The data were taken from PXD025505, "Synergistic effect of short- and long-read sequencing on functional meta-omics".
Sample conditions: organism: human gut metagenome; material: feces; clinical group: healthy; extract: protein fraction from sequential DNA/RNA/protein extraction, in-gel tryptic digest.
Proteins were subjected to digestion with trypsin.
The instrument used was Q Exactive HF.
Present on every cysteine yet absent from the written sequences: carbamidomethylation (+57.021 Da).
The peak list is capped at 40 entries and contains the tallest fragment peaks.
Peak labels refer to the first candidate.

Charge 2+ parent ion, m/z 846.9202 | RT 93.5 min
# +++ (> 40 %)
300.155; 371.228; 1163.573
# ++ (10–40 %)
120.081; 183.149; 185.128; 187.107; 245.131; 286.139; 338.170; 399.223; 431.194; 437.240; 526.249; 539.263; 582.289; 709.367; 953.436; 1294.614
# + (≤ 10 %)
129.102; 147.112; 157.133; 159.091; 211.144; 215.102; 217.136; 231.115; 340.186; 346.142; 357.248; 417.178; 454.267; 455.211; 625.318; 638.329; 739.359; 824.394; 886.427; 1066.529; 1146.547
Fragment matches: y10 at 1163.573 | b3 at 300.155 | a4 at 371.228 | b4 at 399.223 | y4 at 539.263 | int. ADV at 286.139 | y11 at 1294.614 | int. DV-CO at 187.107 | y8 at 953.436 | b2 at 185.128 | y6 at 709.367 | int. PI-CO at 183.149 | immonium F at 120.081 | int. PIEDA at 526.249 | y10++ at 582.289 | y7 at 824.394 | a2 at 157.133 | int. PIEDAV at 625.318 | y5 at 638.329 | int. PIED at 455.211 | int. PI at 211.144 | int. DVM at 346.142 | int. DV at 215.102 | int. ADVM at 417.178 | int. PIE at 340.186 | y9 at 1066.529 | y1-H2O at 129.102 | int. VM at 231.115 | y10-NH3 at 1146.547 | y1 at 147.112
Candidates: {"LADVMPIEDAVNFMK": "99%"}
Modifications: none | Chemical formula: C75H121N17O23S2 | Explained intensity: 85% | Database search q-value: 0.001 | Order not fixed by the main ion series: L1-A2, N12-M14